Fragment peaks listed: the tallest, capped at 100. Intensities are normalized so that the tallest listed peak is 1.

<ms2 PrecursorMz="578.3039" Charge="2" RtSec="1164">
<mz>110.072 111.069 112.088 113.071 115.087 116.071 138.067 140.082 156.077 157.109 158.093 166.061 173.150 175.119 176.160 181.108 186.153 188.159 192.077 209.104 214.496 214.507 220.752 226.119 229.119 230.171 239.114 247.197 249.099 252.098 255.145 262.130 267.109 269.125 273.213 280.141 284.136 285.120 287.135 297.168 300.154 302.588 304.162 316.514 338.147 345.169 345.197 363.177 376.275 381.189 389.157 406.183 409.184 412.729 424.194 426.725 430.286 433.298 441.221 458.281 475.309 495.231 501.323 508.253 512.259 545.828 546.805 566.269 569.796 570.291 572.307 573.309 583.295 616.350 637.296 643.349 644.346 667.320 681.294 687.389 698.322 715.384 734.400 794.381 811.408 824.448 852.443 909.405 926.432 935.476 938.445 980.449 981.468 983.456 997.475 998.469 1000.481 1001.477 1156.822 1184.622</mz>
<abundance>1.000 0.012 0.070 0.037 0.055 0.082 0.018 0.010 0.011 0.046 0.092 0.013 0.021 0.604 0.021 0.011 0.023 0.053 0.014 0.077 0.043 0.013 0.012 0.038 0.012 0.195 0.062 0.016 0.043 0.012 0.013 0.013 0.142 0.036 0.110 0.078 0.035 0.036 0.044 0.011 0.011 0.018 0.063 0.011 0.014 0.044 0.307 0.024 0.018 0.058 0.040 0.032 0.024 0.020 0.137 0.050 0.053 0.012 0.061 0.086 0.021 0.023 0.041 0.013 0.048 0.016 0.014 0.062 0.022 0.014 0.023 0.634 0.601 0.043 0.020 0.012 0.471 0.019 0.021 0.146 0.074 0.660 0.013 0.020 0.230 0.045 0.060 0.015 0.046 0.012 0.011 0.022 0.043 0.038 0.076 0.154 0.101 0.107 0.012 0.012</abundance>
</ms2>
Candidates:
1) [+229.1629]-DLDAAHER (prob. 99%)
Modifications: a TMT 6/10/11-plex tag on the N-terminus
Chemical formula: C45[13C]4H79N14[15N]O17
Explained intensity: 77%
Bond coverage: 7 of 7
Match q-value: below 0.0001
Source protein: Synemin (Synm, Q70IV5)
Residues: 143-150
Species: Mus musculus
Stretches of unproven order: none
Marked peaks:
110.072 imm H
112.088 imm R-NH3
157.109 y_1-H2O
158.093 y_1-NH3
175.119 y_1
181.108 int(AH-CO)
209.104 int(AH)
229.119 int(LD)
230.171 intact tag
239.114 int(HE-CO)
249.099 int(HE-H2O)
267.109 int(HE)
280.141 int(AAH)
287.135 y_2-NH3
300.154 int(LDA)
304.162 y_2
338.147 int(AHE)
345.197 b_1
409.184 int(AAHE)
424.194 y_3-NH3
426.725 b_6^2
430.286 a_2
441.221 y_3
458.281 b_2
495.231 y_4-NH3
512.259 y_4
566.269 y_5-NH3
573.309 b_3
583.295 y_5
616.350 a_4
644.346 b_4
681.294 y_6-NH3
687.389 a_5
698.322 y_6
715.384 b_5
794.381 y_7-NH3
811.408 y_7
824.448 a_6
852.443 b_6

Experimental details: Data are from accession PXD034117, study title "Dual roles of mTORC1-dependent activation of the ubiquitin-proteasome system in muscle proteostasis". The sample analysed here came from Mus musculus. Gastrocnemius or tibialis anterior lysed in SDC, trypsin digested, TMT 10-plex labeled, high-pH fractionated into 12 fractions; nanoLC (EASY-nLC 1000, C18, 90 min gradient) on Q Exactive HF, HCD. Recorded for this sample: material: skeletal muscle. Cleavage enzyme: trypsin. The mass spectrometer was Q Exactive HF.